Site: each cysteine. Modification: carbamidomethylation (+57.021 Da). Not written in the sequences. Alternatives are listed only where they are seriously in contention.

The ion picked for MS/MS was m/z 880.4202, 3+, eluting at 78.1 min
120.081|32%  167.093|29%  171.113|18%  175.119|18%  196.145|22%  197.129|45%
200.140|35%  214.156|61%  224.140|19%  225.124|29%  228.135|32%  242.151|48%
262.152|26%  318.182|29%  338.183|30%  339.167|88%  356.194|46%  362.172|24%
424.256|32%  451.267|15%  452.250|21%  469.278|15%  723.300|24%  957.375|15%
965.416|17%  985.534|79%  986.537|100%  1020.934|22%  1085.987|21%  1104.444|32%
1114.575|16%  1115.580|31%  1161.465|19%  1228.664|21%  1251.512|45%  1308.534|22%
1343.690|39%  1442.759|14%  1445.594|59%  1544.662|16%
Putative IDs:
1) QLNIIQNAEAVHFFCNYEESRG (0.90)
PTMs: only the fixed ones
Elemental formula: C115H171N33O37S
Calculated monoisotopic mass: 2638.2234 Da
Precursor mass error: +5.8 ppm
Bonds covered: 8 of 21
Organism: Homo sapiens
Neutral mass: 2638.239 Da
Marked peaks: y9 at 1161.465 | y10 at 1308.534 | y11 at 1445.594 | y11 2+ at 723.300 | y12 at 1544.662 | y16 2+ at 965.416 | y18 2+ at 1085.987 | b2 at 242.151 | b3 at 356.194 | b4 at 469.278 | y17-NH3 2+ at 1020.934 | b2-H2O at 224.140 | b2-NH3 at 225.124 | b3-H2O at 338.183 | b3-NH3 at 339.167 | b4-H2O at 451.267 | b4-NH3 at 452.250 | a2 at 214.156 | int AV at 171.113 | int LN-CO at 200.140 | int LN at 228.135 | F immonium at 120.081

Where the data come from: Sampled organism(s): Homo sapiens. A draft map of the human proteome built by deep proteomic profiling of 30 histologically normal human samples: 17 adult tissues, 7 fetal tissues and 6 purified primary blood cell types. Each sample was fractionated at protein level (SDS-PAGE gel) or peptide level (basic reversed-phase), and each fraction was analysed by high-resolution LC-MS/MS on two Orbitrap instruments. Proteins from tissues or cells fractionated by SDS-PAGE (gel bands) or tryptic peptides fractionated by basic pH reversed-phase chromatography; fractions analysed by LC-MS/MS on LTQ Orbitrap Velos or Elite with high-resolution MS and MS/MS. The sample: clinical group: histologically normal; time: adult; material: liver; extract: SDS-PAGE gel protein fractionation; method: gel fractionation, LTQ Orbitrap Elite; fraction: 11. How were the ions fragmented? By HCD.